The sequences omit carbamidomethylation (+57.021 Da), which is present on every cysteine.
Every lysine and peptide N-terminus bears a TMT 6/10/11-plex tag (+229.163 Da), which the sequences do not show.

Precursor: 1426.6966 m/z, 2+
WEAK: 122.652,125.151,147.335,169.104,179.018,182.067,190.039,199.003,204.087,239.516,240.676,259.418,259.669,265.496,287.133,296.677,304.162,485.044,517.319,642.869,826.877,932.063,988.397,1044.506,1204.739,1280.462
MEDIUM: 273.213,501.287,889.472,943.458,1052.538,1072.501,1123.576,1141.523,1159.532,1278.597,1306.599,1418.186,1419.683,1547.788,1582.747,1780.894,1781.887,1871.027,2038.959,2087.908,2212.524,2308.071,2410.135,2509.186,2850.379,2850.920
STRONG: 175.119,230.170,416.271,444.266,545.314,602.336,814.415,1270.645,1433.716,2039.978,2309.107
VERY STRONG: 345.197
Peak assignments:
m/z 175.119: y1 +R
m/z 304.162: y2 +E
m/z 889.472: y8
m/z 1052.538: y9 +Y
m/z 1123.576: y10 +A
m/z 1270.645: y11 +F
m/z 1433.716: y12 +Y
m/z 1780.894: y15 +SFL
m/z 2038.959: y17 +EE
m/z 2308.071: y20 +GPD
m/z 345.197: b1 +D
m/z 444.266: b2 +V
m/z 545.314: b3 +T
m/z 602.336: b4 +G
m/z 814.415: b6 +PD
m/z 943.458: b7 +E
m/z 1072.501: b8 +E
m/z 1159.532: b9 +S
m/z 1306.599: b10 +F
m/z 1419.683: b11 +L
m/z 1582.747: b12 +Y
m/z 287.133: y2-NH3
m/z 1141.523: b9-H2O
m/z 416.271: a2
m/z 517.319: a3
m/z 1044.506: a8
m/z 1418.186: precursor-NH3++
m/z 230.170: cleaved tag
m/z 1781.887: y15 M+1
m/z 2039.978: y17 M+1
Proposed peptides: {"DVTGPDEESFLYFAYGSNLLTER": 0.99}
PTMs: only the fixed ones
Mass error: +1.1 ppm
Intensity explained: 76%
Cleavages seen: 16 of 22
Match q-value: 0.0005
Measured neutral mass: 2851.379 Da

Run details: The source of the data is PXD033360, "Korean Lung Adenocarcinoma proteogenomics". Organism(s): Homo sapiens. Conditions of this sample: material: lung tissue; clinical group: never-smoker lung adenocarcinoma without EGFR or ALK alteration; extract: tryptic peptides, high-pH reversed-phase fraction, global proteome; fraction: 7. Proteins were proteolysed with trypsin. How were the spectra acquired? On Q Exactive, using HCD.